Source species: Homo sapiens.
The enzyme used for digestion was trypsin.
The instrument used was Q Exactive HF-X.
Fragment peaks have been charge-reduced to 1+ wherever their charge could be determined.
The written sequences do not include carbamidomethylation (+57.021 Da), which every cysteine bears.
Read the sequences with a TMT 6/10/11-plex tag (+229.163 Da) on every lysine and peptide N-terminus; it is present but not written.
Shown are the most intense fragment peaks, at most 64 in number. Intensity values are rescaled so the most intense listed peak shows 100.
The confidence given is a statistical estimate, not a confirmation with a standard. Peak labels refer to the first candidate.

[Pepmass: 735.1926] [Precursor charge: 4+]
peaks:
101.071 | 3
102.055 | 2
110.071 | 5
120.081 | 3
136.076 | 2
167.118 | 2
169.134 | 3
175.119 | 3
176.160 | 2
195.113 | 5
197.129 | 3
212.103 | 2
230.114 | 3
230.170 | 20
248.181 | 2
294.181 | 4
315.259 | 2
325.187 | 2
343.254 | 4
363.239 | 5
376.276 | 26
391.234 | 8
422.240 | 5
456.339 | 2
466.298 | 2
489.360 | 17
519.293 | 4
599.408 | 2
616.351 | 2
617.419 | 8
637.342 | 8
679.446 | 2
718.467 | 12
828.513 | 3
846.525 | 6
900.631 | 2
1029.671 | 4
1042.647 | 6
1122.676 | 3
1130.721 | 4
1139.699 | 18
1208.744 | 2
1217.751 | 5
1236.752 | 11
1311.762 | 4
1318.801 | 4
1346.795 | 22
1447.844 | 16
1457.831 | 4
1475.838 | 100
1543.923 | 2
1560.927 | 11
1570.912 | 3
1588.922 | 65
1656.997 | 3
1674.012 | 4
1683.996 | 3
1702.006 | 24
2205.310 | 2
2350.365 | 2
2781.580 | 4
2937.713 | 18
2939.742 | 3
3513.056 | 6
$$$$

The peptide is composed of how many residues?
Number of residues: 20.

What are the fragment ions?
| m/z | ion |
|---|---|
| 376.28 | y1 |
| 489.36 | y2 |
| 617.42 | y3 |
| 718.47 | y4 |
| 846.53 | y5 |
| 1042.65 | y7 |
| 1139.70 | y8 |
| 1236.75 | y9 |
| 343.25 | b1 |
| 456.34 | b2 |
| 900.63 | b4 |
| 1029.67 | b5 |
| 1130.72 | b6 |
| 1217.75 | b7 |
| 1346.80 | b8 |
| 1475.84 | b9 |
| 1588.92 | b10 |
| 1702.01 | b11 |
| 599.41 | y3-H2O |
| 828.51 | y5-H2O |
| 1122.68 | y8-NH3 |
| 1457.83 | b9-H2O |
| 1570.91 | b10-H2O |
| 1684.00 | b11-H2O |
| 315.26 | a1 |
| 1318.80 | a8 |
| 1447.84 | a9 |
| 1560.93 | a10 |
| 1674.01 | a11 |
| 167.12 | internal PP-CO |
| 169.13 | internal PV-CO |
| 195.11 | internal PP |
| 197.13 | internal PV |
| 212.10 | internal QT-H2O |
| 230.11 | internal QT |
| 294.18 | internal PPV |
| 325.19 | internal PVQ |
| 391.23 | internal PPPV |
| 422.24 | internal PPVQ |
| 519.29 | internal PPPVQ |
| 101.07 | immonium Q |
| 102.06 | immonium E |
| 230.17 | cleaved tag |

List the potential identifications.
LLSKETSEELLPPPVQTQIK
How sure: secure